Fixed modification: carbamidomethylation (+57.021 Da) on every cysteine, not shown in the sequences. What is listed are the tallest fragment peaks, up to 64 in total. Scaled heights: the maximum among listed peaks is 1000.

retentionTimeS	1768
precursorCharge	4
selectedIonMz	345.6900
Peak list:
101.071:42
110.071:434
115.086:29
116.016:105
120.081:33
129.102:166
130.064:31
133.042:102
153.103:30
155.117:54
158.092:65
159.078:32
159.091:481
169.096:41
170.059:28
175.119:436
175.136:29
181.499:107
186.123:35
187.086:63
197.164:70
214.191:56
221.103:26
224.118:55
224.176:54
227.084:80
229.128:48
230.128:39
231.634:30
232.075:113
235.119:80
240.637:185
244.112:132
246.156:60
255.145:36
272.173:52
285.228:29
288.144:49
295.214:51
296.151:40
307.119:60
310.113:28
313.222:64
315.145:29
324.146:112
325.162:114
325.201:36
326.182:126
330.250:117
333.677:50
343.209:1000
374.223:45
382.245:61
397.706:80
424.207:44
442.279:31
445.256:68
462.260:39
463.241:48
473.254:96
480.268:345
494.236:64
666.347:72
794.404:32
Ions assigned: 110.07 H immonium; 133.04 C(cam) immonium; 158.09 y1-NH3; 159.09 W immonium; 169.10 int PA; 175.12 y1; 214.19 a2; 224.18 b2-H2O; 229.13 y2-NH3; 232.08 int AC; 235.12 int HP; 240.64 y4²⁺; 246.16 y2; 285.23 a3; 295.21 b3-H2O; 296.15 int WH-CO; 313.22 b3; 315.15 int GAW; 324.15 int WH; 325.16 y5-NH3²⁺; 326.18 y3-NH3; 333.68 y5²⁺; 343.21 y3; 397.71 y7²⁺; 445.26 a4; 462.26 y4-H2O; 463.24 y4-NH3; 473.25 b4; 480.27 y4; 666.35 y5; 794.40 y7
First choice: KIACIGAWHPAR (prob. 99%)
Elemental formula: C62H98N20O14S; Matched intensity: 71%; Cleavages seen: 8 of 11; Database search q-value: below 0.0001; From protein: Ribosomal protein RPL3 (RPL3, A0A125YQV2); Precursor neutral mass: 1378.731 Da

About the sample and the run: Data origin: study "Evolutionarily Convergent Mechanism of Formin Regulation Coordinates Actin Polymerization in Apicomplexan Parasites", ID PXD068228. Origin (species): Toxoplasma gondii ME49. Recorded for this sample: strain: ME49; extract: in-gel tryptic digest. The digesting enzyme was trypsin. Instrument of acquisition: Orbitrap Eclipse.